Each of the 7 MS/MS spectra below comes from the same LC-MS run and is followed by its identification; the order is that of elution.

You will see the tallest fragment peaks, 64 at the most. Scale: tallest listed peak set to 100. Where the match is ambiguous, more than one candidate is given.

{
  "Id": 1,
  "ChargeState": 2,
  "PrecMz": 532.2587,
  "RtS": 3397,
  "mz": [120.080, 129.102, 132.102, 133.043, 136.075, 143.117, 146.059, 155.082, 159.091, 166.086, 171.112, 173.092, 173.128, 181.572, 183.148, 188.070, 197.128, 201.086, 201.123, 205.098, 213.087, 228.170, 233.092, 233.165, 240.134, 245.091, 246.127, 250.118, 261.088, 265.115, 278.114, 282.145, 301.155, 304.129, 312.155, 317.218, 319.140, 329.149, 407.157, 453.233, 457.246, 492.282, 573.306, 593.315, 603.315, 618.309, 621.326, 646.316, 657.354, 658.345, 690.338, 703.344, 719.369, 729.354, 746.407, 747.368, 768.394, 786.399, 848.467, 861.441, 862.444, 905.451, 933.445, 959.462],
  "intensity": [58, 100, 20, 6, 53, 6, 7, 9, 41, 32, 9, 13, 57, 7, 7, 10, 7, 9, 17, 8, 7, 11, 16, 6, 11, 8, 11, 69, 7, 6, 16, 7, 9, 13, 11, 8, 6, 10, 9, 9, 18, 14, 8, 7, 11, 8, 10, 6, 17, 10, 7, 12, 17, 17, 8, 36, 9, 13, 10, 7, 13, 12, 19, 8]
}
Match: NYETVKYF
Confidence: 99%
Peak annotations: 120.080 imm F | 136.075 imm Y | 166.086 y1 | 250.118 a2 | 261.088 b2-NH3 | 278.114 b2 | 329.149 y2 | 407.157 b3 | 457.246 y3 | 492.282 TVKY internal | 657.354 y5 | 768.394 y6-H2O | 786.399 y6

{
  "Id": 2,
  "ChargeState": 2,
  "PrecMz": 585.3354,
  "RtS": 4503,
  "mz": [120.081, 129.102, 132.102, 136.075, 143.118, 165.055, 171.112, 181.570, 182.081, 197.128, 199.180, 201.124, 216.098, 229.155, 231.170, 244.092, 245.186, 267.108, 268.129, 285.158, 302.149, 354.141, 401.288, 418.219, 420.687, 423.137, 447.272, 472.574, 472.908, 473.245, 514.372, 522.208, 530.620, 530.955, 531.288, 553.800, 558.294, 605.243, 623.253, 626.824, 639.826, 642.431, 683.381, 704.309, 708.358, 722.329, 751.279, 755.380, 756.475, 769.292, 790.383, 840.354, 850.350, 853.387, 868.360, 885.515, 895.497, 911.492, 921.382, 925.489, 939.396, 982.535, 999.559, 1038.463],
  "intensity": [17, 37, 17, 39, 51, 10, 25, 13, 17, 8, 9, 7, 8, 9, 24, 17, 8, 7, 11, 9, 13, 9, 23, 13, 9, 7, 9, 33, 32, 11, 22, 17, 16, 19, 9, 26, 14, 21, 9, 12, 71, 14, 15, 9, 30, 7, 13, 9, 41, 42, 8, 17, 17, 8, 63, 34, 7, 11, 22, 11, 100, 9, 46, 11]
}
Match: GLNENQLRIL
Confidence: 99%
Peak annotations: 132.102 y1 | 143.118 a2 | 171.112 b2 | 245.186 y2 | 268.129 b3-NH3 | 285.158 b3 | 401.288 y3 | 514.372 y4 | 642.431 y5 | 756.475 y6 | 885.515 y7 | 925.489 b8 | 982.535 y8-NH3 | 999.559 y8
Probable second peptide in the scan: EHSWGDGVAVL [z=2] - 231.170 y2 | 267.108 b2 | 354.141 b3 | 769.292 b7 | 868.360 b8 | 939.396 b9 | 1038.463 b10

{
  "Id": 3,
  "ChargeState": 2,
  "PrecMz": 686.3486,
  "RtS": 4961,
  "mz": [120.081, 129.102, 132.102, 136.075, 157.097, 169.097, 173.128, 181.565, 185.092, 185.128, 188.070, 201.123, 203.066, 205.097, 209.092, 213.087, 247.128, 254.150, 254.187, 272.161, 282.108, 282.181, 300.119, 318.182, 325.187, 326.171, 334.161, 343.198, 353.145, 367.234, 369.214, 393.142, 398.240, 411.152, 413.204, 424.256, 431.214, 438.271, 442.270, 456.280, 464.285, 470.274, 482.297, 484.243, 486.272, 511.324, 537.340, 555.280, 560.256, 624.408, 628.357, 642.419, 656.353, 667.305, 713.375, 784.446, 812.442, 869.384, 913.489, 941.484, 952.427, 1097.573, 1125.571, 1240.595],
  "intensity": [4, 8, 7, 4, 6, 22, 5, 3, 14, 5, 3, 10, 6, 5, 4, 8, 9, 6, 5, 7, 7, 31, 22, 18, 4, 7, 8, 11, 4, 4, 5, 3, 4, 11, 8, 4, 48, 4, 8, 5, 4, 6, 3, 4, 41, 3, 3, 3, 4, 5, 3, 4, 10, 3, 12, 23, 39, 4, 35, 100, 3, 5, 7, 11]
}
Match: AREIWGVEPSDL
Confidence: 99%
Peak annotations: 132.102 y1 | 247.128 y2 | 282.108 PSD-H2O internal | 300.119 PSD internal | 326.171 VEP internal | 334.161 y3 | 413.204 y4-H2O | 431.214 y4 | 470.274 b4 | 560.256 y5 | 628.357 a5 | 656.353 b5 | 713.375 b6 | 784.446 a7 | 812.442 b7 | 913.489 a8 | 941.484 b8 | 1097.573 a10 | 1125.571 b10 | 1240.595 b11

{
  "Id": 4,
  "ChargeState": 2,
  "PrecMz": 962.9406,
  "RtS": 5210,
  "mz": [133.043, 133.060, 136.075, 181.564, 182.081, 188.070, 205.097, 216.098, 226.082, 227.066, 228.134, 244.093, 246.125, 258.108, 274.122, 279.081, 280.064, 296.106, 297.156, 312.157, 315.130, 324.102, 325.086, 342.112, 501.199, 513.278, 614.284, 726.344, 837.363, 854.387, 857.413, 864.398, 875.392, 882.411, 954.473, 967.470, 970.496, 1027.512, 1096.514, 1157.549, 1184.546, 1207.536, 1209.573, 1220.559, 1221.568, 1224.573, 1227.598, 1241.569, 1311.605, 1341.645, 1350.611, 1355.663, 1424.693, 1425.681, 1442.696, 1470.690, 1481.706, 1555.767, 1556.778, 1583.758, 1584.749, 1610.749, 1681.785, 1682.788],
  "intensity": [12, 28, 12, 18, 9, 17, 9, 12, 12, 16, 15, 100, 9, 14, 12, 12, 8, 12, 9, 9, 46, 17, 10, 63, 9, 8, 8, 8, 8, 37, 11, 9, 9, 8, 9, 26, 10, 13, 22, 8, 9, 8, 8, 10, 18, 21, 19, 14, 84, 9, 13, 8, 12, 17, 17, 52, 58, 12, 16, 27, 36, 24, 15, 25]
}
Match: DQAEGLSQEIRNEIC[+57.0215]Y
Confidence: 99%
Peak annotations: 133.043 imm C(cam) | 136.075 imm Y | 182.081 y1 | 216.098 a2 | 226.082 b2-H2O | 227.066 b2-NH3 | 244.093 b2 | 258.108 QE internal | 274.122 IC[+57.0215] internal | 315.130 b3 | 324.102 y2-H2O | 342.112 y2 | 501.199 b5 | 513.278 EIRN internal | 614.284 b6 | 837.363 y6-NH3 | 854.387 y6 | 967.470 y7 | 1096.514 y8 | 1207.536 y9-NH3 | 1209.573 b11-H2O | 1224.573 y9 | 1227.598 b11 | 1311.605 y10 | 1341.645 b12 | 1424.693 y11 | 1442.696 a13 | 1470.690 b13 | 1481.706 y12 | 1555.767 a14 | 1556.778 a14 isotope | 1583.758 b14 | 1584.749 b14 isotope | 1610.749 y13 | 1681.785 y14 | 1682.788 y14 isotope

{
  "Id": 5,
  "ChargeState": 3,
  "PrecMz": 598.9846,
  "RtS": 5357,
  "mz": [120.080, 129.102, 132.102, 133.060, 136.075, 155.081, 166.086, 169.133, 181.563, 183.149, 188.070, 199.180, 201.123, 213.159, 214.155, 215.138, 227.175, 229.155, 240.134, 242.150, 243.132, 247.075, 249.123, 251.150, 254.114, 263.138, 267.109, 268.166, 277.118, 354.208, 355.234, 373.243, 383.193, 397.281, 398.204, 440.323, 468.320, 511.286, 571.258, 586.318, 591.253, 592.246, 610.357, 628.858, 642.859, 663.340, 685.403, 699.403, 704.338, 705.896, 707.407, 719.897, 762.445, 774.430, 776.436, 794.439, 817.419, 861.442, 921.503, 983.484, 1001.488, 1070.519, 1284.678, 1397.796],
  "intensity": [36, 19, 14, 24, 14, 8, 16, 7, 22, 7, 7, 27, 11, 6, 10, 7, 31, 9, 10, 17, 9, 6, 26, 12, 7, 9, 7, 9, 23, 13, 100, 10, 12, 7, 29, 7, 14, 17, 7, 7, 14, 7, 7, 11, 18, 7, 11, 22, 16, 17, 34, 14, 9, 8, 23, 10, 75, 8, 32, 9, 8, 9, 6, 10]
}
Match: ILDRGFDPSSPVLHEL
Confidence: 99%
Peak annotations: 120.080 imm F | 132.102 y1 | 199.180 a2 | 227.175 b2 | 243.132 y2-H2O | 354.208 y6²⁺ | 398.204 y3 | 511.286 y4 | 610.357 y5 | 707.407 y6 | 776.436 y7-H2O | 794.439 y7 | 817.419 b7 | 983.484 b9-H2O | 1070.519 b10-H2O

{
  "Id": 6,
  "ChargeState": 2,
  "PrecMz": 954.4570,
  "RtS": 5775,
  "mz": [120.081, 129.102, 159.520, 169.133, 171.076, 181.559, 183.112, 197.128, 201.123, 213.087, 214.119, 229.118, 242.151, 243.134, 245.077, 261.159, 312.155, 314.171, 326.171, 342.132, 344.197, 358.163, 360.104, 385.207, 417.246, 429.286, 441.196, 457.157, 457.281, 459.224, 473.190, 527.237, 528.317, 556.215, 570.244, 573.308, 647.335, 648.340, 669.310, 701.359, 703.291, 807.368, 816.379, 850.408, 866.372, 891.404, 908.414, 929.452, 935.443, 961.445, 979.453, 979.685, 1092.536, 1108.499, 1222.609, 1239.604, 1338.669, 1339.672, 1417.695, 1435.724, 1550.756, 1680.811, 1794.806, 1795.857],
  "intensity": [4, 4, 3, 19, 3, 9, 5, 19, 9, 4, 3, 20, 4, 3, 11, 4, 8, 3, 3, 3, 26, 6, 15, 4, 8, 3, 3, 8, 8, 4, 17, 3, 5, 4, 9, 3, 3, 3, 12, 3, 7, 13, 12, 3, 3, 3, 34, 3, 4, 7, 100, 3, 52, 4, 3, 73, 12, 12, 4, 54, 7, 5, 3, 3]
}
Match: IDEDPVFIATC[+57.0215]TEREL
Confidence: 99%
Peak annotations: 120.081 imm F | 169.133 PV-CO internal | 197.128 PV internal | 201.123 a2 | 213.087 DP internal | 229.118 b2 | 243.134 y2-H2O | 245.077 DE internal | 261.159 FI internal | 312.155 DPV internal | 342.132 EDP internal | 344.197 PVF internal | 358.163 b3 | 360.104 DED internal | 417.246 y3 | 441.196 EDPV internal | 457.157 DEDP internal | 457.281 PVFI internal | 459.224 DPVF internal | 473.190 b4 | 528.317 PVFIA internal | 570.244 b5 | 647.335 y5 | 669.310 b6 | 807.368 y6 | 816.379 b7 | 908.414 y7 | 929.452 b8 | 961.445 y8-H2O | 979.453 y8 | 1092.536 y9 | 1239.604 y10 | 1338.669 y11 | 1339.672 y11 isotope | 1435.724 y12 | 1550.756 y13 | 1794.806 y15

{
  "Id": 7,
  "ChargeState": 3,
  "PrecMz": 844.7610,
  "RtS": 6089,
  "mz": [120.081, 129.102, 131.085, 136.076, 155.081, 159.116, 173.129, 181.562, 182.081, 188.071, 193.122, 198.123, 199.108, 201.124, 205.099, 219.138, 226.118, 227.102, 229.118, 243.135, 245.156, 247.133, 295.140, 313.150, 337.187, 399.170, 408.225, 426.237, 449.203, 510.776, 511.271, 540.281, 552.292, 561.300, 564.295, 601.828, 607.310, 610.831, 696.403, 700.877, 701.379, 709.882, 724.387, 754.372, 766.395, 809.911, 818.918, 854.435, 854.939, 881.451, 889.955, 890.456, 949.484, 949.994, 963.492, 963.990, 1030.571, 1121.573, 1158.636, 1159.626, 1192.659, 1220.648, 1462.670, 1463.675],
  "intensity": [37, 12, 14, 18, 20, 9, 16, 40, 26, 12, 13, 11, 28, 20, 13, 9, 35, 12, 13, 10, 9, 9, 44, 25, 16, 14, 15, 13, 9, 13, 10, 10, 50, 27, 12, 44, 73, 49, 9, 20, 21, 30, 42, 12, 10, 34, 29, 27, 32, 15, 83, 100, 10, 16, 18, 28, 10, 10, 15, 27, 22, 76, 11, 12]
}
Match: RPSFVHPGAATVPTMSAAFPGASLY
Confidence: 90%
Peak annotations: 120.081 imm F | 136.076 imm Y | 155.081 PG internal | 173.129 TV-CO internal | 182.081 y1 | 199.108 PT internal | 201.124 TV internal | 226.118 PGA internal | 313.150 PGAS internal | 426.237 PGASL internal | 510.776 b10²⁺ | 552.292 b11-H2O²⁺ | 561.300 b11²⁺ | 601.828 b12-H2O²⁺ | 607.310 y6 | 610.831 b12²⁺ | 700.877 b14-H2O²⁺ | 701.379 b14-NH3²⁺ | 709.882 b14²⁺ | 724.387 b6 | 754.372 y7 | 766.395 b15-H2O²⁺ | 809.911 b16-H2O²⁺ | 818.918 b16²⁺ | 854.435 b17²⁺ | 854.939 b17²⁺ isotope | 881.451 b18-NH3²⁺ | 889.955 b18²⁺ | 890.456 b18²⁺ isotope | 949.484 b9 | 963.492 b19²⁺ | 963.990 b19²⁺ isotope | 1121.573 b11 | 1192.659 a12 | 1220.648 b12

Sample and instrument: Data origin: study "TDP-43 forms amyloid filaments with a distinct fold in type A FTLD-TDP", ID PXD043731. The biological material was derived from Homo sapiens. The study determines cryo-EM structures of assembled TDP-43 filaments from prefrontal cortex of individuals with type A FTLD-TDP. Mass spectrometry of the sarkosyl-insoluble, pronase-treated filament fraction was used to identify post-translational modifications of assembled TDP-43. The two runs are STAGE-tip fractions of chymotryptic digests; there is no control group. Proteins were cut into peptides with chymotrypsin. Note that the data were acquired on Orbitrap Eclipse with HCD fragmentation.